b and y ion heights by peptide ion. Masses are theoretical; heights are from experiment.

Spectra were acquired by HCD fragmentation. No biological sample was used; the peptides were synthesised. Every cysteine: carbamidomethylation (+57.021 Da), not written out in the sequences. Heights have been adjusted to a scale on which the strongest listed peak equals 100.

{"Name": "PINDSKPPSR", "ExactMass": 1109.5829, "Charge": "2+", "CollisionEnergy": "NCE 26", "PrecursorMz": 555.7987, "mzs": [456.257, 450.730, 900.453, 655.341, 440.214, 507.272, 671.383, 211.144, 584.352, 786.410, 325.187, 527.246, 175.119, 359.204], "intensities": [100.0, 84.0, 68.0, 51.0, 36.0, 33.0, 30.0, 25.0, 21.0, 20.0, 17.0, 14.0, 4.0, 4.0], "annotation": ["y4+", "y8++", "y8+", "b6+", "b4+", "y9++", "y6+", "b2+", "y5+", "y7+", "b3+", "b5+", "y1+", "y3+"]}

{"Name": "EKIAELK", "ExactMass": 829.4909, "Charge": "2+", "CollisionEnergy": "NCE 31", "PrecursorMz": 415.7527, "mzs": [573.361, 260.197, 460.277, 147.113, 371.229, 389.239, 351.231, 258.145, 442.266, 701.456, 571.309, 684.393], "intensities": [100.0, 87.0, 81.0, 58.0, 35.0, 18.0, 10.0, 8.0, 7.0, 6.0, 3.0, 2.0], "annotation": ["y5+", "y2+", "y4+", "y1+", "b3+", "y3+", "y6++", "b2+", "b4+", "y6+", "b5+", "b6+"]}

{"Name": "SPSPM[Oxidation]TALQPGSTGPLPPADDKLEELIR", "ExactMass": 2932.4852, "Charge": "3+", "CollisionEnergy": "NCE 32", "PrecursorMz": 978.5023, "mzs": [698.378, 1395.748, 1003.034, 929.440, 1298.695, 649.851, 900.551, 1015.578, 801.381, 185.092, 831.957, 175.119, 688.297, 772.456, 1130.605, 1328.615, 401.287, 1201.642, 1605.885, 1662.906, 272.124, 516.212, 803.446, 882.481, 1083.514, 1123.605, 1209.647, 1508.832, 1538.752, 508.293, 925.997, 954.507, 1331.691, 1375.208], "intensities": [100.0, 47.0, 24.0, 21.0, 18.0, 14.0, 8.0, 8.0, 7.0, 5.0, 5.0, 4.0, 4.0, 4.0, 4.0, 4.0, 3.0, 3.0, 3.0, 3.0, 2.0, 2.0, 2.0, 2.0, 2.0, 2.0, 2.0, 2.0, 2.0, 1.0, 1.0, 1.0, 1.0, 1.0], "annotation": ["y12++", "y12+", "y19++", "b9+", "y11+", "y11++", "y7+", "y8+", "b8+", "b2+", "y15++", "y1+", "b7+", "y6+", "y9+", "b14+", "y3+", "y10+", "y14+", "y15+", "b3+", "b5+", "y14++", "y16++", "b11+", "y21++", "y23++", "y13+", "b16+", "y8++", "y17++", "y18++", "y25++", "y26++"]}

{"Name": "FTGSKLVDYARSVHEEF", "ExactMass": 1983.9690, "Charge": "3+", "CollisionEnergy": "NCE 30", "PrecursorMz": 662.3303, "mzs": [166.086, 663.346, 781.410, 868.934, 521.272, 569.270, 712.880, 249.123, 845.931, 561.230, 848.451, 919.458, 732.859, 796.907, 910.452, 634.356, 676.318, 974.469, 1252.559, 1351.628, 295.129, 393.177, 424.171, 619.830, 840.423, 1137.532, 487.738, 626.783], "intensities": [100.0, 80.5, 63.9, 44.4, 38.9, 36.1, 36.1, 33.3, 30.6, 16.7, 16.7, 16.7, 13.9, 13.9, 13.9, 11.1, 11.1, 8.3, 8.3, 8.3, 5.6, 5.6, 5.6, 5.6, 5.6, 5.6, 2.8, 2.8], "annotation": ["y1+", "b12++", "b14++", "y15++", "b5+", "y9++", "b13++", "b2+", "b15++", "y4+", "b8+", "y16++", "y12++", "y13++", "b16++", "b6+", "y11++", "y8+", "y10+", "y11+", "y2+", "b4+", "y3+", "b11++", "y14++", "y9+", "y8++", "y10++"]}

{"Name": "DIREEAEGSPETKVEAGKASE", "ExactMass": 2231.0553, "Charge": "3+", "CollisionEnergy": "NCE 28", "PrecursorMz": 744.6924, "mzs": [987.438, 623.320, 790.394, 691.326, 771.376, 235.092, 900.406, 562.283, 843.384, 963.974, 1213.533, 510.272, 835.897, 148.060, 491.246, 999.492, 459.748, 695.346, 1314.581, 306.130, 918.489, 494.223, 643.305, 714.342, 1019.537, 871.416, 434.225, 795.386, 899.926, 1245.632, 422.196, 450.707, 385.219, 514.262, 721.842, 1148.579, 229.118, 657.794, 607.270, 924.429], "intensities": [100.0, 69.7, 59.5, 50.5, 47.2, 34.8, 34.8, 33.7, 31.5, 31.5, 30.3, 29.2, 28.1, 27.0, 19.1, 19.1, 18.0, 15.7, 15.7, 13.5, 13.5, 12.4, 12.4, 12.4, 12.4, 10.1, 7.9, 7.9, 7.9, 7.9, 6.7, 6.7, 5.6, 5.6, 5.6, 5.6, 4.5, 4.5, 3.4, 3.4], "annotation": ["b9+", "y12++", "y8+", "y7+", "b14++", "y2+", "b8+", "y6+", "b7+", "b18++", "b11+", "y10++", "b15++", "y1+", "y5+", "b19++", "y9++", "y14++", "b12+", "y3+", "y9+", "b9++", "b5+", "b6+", "y10+", "b16++", "y4+", "y16++", "b17++", "y12+", "b7++", "b8++", "b3+", "b4+", "b13++", "y11+", "b2+", "b12++", "b11++", "y18++"]}

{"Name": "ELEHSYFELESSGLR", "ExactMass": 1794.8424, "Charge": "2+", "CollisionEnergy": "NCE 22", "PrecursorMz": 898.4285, "mzs": [712.844, 1287.622, 777.365, 1200.589, 1037.526, 509.235, 519.289, 890.458, 596.267, 1035.442, 759.331, 761.415, 833.907, 906.399, 1424.680, 648.331, 1277.568, 175.119], "intensities": [100.0, 79.0, 45.0, 43.0, 39.0, 35.0, 25.0, 22.0, 20.0, 19.0, 18.0, 16.0, 14.0, 14.0, 14.0, 13.0, 7.0, 4.0], "annotation": ["y12++", "y11+", "y13++", "y10+", "y9+", "b4+", "y5+", "y8+", "b5+", "b8+", "b6+", "y7+", "y14++", "b7+", "y12+", "y6+", "b10+", "y1+"]}

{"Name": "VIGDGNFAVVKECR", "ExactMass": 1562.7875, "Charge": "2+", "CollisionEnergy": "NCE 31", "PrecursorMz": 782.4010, "mzs": [1351.642, 676.325, 861.461, 691.356, 592.287, 790.424, 732.867, 335.150, 590.301, 213.160, 1008.530, 464.192, 1179.594, 774.378, 175.119, 647.814, 1122.572, 270.181, 1294.621, 385.208, 561.790, 703.341, 504.768, 556.273, 873.446, 1229.652, 431.234, 442.230, 1464.726, 972.515], "intensities": [100.0, 97.0, 91.0, 89.0, 67.0, 65.0, 54.0, 53.0, 51.0, 41.0, 40.0, 39.0, 36.0, 32.0, 17.0, 17.0, 13.0, 10.0, 10.0, 9.0, 9.0, 8.0, 7.0, 7.0, 7.0, 4.0, 3.0, 3.0, 3.0, 2.0], "annotation": ["y12+", "y12++", "y7+", "y5+", "y4+", "y6+", "y13++", "y2+", "y10++", "b2+", "y8+", "y3+", "y10+", "b8+", "y1+", "y11++", "y9+", "b3+", "y11+", "b4+", "y9++", "b7+", "y8++", "b6+", "b9+", "b12+", "y7++", "b5+", "y13+", "b10+"]}

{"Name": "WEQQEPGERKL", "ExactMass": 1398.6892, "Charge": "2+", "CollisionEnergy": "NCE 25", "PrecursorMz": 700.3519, "mzs": [699.415, 542.791, 701.289, 956.516, 828.457, 316.129, 607.312, 1084.575, 444.188, 634.805, 416.298, 572.246, 260.197, 984.406, 1213.617], "intensities": [100.0, 40.0, 30.0, 24.0, 22.0, 20.0, 19.0, 19.0, 16.0, 15.0, 12.0, 10.0, 4.0, 4.0, 4.0], "annotation": ["y6+", "y9++", "b5+", "y8+", "y7+", "b2+", "y10++", "y9+", "b3+", "b10++", "y3+", "b4+", "y2+", "b8+", "y10+"]}

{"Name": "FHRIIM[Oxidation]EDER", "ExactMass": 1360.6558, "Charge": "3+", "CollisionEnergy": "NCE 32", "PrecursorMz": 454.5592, "mzs": [304.162, 607.801, 175.119, 539.271, 285.135, 548.231, 441.236, 554.320, 277.664, 419.188, 695.266, 334.206, 221.121, 667.404, 407.723, 529.758, 472.245, 921.435, 808.351], "intensities": [100.0, 27.0, 23.0, 21.0, 17.0, 16.0, 13.0, 10.0, 9.0, 9.0, 9.0, 8.0, 6.0, 6.0, 5.0, 5.0, 2.0, 2.0, 1.0], "annotation": ["y2+", "y9++", "y1+", "y8++", "b2+", "y4+", "b3+", "b4+", "b4++", "y3+", "y5+", "b5++", "b3++", "b5+", "b6++", "b8++", "b7++", "y7+", "y6+"]}

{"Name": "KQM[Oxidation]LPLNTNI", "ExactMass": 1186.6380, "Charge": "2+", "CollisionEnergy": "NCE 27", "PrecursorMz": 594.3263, "mzs": [517.280, 727.417, 671.372, 841.460, 942.508, 471.758, 246.145, 1056.551, 421.234, 347.193, 404.196, 528.779, 307.670, 132.102, 461.235, 614.333, 784.456, 364.212, 257.161, 574.320], "intensities": [100.0, 63.0, 50.0, 48.0, 42.0, 39.0, 34.0, 21.0, 18.0, 16.0, 13.0, 12.0, 9.0, 7.0, 7.0, 6.0, 5.0, 4.0, 2.0, 2.0], "annotation": ["b4+", "b6+", "y6+", "b7+", "b8+", "b8++", "y2+", "b9+", "b7++", "y3+", "b3+", "b9++", "b5++", "y1+", "y4+", "b5+", "y7+", "b6++", "b2+", "y5+"]}